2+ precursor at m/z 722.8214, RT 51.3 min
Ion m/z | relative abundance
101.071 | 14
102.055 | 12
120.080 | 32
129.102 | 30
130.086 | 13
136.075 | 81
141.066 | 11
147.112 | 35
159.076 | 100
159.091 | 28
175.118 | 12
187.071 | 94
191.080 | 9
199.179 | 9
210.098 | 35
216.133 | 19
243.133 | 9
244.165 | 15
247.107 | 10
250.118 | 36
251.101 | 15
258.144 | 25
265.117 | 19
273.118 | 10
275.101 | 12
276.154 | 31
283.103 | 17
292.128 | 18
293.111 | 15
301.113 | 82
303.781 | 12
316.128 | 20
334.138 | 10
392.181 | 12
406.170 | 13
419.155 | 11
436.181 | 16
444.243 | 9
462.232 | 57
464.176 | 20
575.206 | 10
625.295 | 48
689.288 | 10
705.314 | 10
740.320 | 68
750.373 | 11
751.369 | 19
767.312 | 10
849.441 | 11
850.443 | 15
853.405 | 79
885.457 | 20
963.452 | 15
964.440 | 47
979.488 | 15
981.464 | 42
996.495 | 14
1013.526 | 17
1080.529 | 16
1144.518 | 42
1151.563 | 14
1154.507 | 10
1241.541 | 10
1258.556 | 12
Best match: DANYQLDYWEK (prob. 0.99)
Mods: none; Theoretical neutral mass: 1443.6307 Da; Precursor mass error: -1.7 ppm; Intensity explained: 69%; From protein: Glyoxylate reductase/hydroxypyruvate reductase (LOC116287637, A0A6P8H3Z9); Neutral mass: 1443.628 Da
Assigned peaks:
- 147.112: y1
- 276.154: y2
- 462.232: y3
- 625.295: y4
- 740.320: y5
- 853.405: y6
- 981.464: y7
- 1144.518: y8
- 187.071: b2
- 301.113: b3
- 464.176: b4
- 705.314: b6
- 129.102: y1-H2O
- 130.086: y1-NH3
- 258.144: y2-H2O
- 963.452: y7-H2O
- 964.440: y7-NH3
- 1241.541: y9-NH3
- 283.103: b3-H2O
- 575.206: b5-NH3
- 159.076: a2
- 273.118: a3
- 436.181: a4
- 292.128: int YQ
- 316.128: int WE
- 392.181: int LDY
- 406.170: int NYQ
- 101.071: immonium Q
- 102.055: immonium E
- 136.075: immonium Y
- 159.091: immonium W

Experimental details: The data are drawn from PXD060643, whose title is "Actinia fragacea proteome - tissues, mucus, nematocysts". The biological material was derived from Actinia fragacea. Enzymatic digestion was performed using trypsin. Instrument used: Q Exactive HF. Fragmentation used: HCD.